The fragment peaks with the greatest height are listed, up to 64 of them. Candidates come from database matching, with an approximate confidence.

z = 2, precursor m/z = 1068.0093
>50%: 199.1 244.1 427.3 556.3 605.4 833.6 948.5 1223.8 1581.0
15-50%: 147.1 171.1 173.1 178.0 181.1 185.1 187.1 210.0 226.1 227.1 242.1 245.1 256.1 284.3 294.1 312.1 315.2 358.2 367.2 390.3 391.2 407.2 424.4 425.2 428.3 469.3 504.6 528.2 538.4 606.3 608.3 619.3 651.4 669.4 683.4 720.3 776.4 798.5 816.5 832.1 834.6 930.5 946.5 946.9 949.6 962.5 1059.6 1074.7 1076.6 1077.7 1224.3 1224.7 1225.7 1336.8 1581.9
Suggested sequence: DQPTIDEIFQDLDTNKDK, confident
Mods: none
Elemental formula: C91H143N23O36
Precursor error: -1.2 ppm
Share of listed intensity explained: 46%
Bond coverage: 12 of 17
Neutral mass: 2134.004 Da
Peaks accounted for: 147.1 (y1), 390.3 (y3), 504.6 (y4), 605.4 (y5), 720.3 (y6), 833.6 (y7), 948.5 (y8), 1076.6 (y9), 1223.8 (y10), 1336.8 (y11), 1581.0 (y13), 946.9 (y16++), 244.1 (b2), 816.5 (y7-NH3), 930.5 (y8-H2O), 226.1 (b2-H2O), 227.1 (b2-NH3), 424.4 (b4-H2O), 425.2 (b4-NH3), 538.4 (b5-NH3), 606.3 (y5 isotope), 834.6 (y7 isotope), 949.6 (y8 isotope), 1077.7 (y9 isotope), 1581.9 (y13 isotope)

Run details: The protease used was trypsin. Fragment ions were generated by HCD. MS2 resolution: low (0.5 m/z tolerance).